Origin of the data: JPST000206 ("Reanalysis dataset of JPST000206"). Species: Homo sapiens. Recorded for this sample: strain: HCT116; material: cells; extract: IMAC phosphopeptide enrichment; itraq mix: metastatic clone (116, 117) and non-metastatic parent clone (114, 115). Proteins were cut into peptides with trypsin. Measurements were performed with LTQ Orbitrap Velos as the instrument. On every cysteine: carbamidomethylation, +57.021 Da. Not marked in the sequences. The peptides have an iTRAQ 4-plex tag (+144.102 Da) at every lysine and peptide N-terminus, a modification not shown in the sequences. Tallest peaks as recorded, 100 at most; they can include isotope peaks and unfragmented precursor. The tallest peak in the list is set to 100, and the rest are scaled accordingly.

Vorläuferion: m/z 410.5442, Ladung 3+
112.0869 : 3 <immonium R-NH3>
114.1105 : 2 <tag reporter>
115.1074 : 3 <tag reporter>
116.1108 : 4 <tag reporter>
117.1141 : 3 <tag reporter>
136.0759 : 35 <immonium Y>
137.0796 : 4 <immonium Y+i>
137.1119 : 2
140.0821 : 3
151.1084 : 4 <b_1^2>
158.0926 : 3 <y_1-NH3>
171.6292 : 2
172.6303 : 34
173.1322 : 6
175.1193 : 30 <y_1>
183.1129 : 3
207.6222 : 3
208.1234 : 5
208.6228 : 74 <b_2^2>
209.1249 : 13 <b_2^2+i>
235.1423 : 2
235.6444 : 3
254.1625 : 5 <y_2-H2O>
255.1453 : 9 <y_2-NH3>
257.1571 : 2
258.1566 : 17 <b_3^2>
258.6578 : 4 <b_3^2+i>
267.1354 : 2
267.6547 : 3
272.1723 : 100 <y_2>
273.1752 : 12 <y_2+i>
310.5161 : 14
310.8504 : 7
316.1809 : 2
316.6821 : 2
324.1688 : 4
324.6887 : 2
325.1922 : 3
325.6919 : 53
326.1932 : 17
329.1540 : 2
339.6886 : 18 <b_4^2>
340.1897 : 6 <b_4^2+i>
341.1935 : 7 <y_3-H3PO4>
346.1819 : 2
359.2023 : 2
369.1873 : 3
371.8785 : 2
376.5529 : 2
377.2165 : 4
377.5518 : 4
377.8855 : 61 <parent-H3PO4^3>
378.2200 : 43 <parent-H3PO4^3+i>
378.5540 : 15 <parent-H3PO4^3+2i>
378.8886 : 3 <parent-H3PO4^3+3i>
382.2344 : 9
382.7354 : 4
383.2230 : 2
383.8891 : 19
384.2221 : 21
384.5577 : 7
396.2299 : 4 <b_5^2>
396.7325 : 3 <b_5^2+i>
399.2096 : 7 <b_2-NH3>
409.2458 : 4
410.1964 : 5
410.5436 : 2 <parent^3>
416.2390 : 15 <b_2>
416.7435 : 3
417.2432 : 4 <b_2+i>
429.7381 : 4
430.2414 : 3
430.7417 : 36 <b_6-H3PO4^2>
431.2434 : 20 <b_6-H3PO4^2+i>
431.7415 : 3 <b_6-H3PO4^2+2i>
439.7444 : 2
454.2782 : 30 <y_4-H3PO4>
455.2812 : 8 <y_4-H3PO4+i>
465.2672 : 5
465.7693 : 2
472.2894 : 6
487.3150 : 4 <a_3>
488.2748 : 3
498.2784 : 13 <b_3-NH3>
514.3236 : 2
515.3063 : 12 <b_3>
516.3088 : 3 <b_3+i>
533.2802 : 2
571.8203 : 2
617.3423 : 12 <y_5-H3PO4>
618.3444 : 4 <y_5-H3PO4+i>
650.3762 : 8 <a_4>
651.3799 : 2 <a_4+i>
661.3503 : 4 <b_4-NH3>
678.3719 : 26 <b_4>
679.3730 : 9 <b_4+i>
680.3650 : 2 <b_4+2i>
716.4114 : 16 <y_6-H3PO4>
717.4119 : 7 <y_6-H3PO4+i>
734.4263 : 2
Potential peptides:
1. RDVYLS[Phospho]PR | 0.99
Mods: phosphorylation on S6
Molecular formula: C48[13C]3H85N15[15N]O17P
Precursor error: +1.7 ppm
Matched intensity: 70%
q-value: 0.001
Precursor neutral mass: 1228.611 Da